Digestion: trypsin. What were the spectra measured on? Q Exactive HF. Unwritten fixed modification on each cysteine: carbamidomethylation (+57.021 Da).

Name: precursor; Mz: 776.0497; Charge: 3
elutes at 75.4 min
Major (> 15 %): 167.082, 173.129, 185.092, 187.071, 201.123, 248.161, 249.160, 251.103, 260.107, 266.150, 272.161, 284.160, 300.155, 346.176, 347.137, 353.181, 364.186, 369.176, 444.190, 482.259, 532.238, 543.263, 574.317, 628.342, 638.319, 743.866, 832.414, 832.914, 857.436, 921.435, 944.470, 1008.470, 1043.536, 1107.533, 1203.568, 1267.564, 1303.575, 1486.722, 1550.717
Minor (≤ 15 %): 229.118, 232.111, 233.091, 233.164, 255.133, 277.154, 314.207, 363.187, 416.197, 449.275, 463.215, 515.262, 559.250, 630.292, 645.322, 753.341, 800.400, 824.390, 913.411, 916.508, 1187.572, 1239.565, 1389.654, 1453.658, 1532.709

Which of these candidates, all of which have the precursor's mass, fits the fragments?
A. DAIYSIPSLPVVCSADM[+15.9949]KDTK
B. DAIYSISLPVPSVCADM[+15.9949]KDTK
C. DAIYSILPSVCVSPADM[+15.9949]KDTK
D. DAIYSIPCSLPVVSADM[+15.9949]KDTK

Option C. Matching b and y ions: 9 for A, 10 for B, 15 for C and 9 for D.

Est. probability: 0.99
Fragment ions:
- 167.082: internal PS-H2O
- 173.129: internal SI-CO
- 185.092: internal PS
- 187.071: b2
- 201.123: internal SI
- 232.111: internal VC-CO
- 233.091: internal YS-H2O
- 248.161: y2
- 249.160: internal IY-CO
- 251.103: internal YS
- 260.107: internal VC
- 266.150: internal PSV-H2O
- 272.161: a3
- 277.154: internal IY
- 284.160: internal PSV
- 300.155: b3
- 314.207: internal SIL
- 346.176: internal IYS-H2O
- 347.137: internal SVC
- 363.187: y3
- 364.186: internal IYS
- 444.190: internal PSVC
- 463.215: b4
- 532.238: b5-H2O
- 543.263: internal PSVCV
- 559.250: internal PADM[+15.9949]K
- 574.317: y5-CH4SO
- 630.292: internal PSVCVS
- 638.319: y5
- 645.322: b6-H2O
- 753.341: y6
- 800.400: y15-CH4SO++
- 824.390: y7
- 832.414: y15++
- 832.914: y15++ isotope
- 857.436: y8-CH4SO
- 921.435: y8
- 944.470: y9-CH4SO
- 1008.470: y9
- 1043.536: y10-CH4SO
- 1107.533: y10
- 1203.568: y11-CH4SO
- 1267.564: y11
- 1453.658: y13
- 1486.722: y14-CH4SO
- 1532.709: y14-H2O
- 1550.717: y14